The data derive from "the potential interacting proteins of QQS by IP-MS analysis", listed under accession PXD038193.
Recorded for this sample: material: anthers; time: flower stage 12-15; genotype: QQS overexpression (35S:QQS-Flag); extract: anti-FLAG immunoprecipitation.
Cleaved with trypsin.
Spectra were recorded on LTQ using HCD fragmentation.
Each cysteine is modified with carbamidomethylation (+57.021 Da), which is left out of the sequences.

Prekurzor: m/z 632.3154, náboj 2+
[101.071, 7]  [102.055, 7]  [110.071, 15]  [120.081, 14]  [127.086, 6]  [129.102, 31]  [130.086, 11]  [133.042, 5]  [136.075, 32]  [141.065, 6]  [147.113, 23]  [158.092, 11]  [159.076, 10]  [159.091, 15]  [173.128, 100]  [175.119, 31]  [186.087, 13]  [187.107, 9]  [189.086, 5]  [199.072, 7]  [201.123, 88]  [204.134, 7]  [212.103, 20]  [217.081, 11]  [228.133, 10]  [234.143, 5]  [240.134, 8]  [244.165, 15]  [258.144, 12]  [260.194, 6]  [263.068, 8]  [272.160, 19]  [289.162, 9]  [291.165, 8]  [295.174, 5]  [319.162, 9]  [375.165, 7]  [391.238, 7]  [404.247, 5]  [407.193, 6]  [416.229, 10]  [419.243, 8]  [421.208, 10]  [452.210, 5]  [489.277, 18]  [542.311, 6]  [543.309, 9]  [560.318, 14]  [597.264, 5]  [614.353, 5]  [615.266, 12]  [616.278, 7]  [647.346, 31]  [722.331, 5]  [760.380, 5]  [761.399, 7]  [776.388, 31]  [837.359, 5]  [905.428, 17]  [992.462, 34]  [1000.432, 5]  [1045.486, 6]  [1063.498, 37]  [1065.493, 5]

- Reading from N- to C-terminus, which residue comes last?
  Arginine [R].

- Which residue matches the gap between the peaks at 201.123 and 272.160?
  The distance between the peaks is 71.037, which fits the residue mass of alanine (A), 71.037.

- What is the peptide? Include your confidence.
  1) SLASEESASLNR	99%

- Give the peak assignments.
  immonium E at 102.055 | int AS-H2O at 141.065 | y(1)-NH3 at 158.092 | int AS at 159.076 | a(2) at 173.128 | y(1) at 175.119 | int SE-CO at 189.086 | int SE-H2O at 199.072 | b(2) at 201.123 | int SE at 217.081 | int LN at 228.133 | a(3) at 244.165 | b(3) at 272.160 | y(2) at 289.162 | y(4) at 489.277 | y(5) at 560.318 | y(6) at 647.346 | y(7) at 776.388 | y(8) at 905.428 | y(9) at 992.462 | y(10)-H2O at 1045.486 | y(10) at 1063.498

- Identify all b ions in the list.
  b2 and b3.

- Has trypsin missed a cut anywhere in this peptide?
  No.

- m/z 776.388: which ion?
  m/z 776.388 = y(7); the last 7 residues (ESASLNR), charge 1+.

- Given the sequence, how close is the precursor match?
  m/z (calc) = 632.3124; error = +4.7 ppm.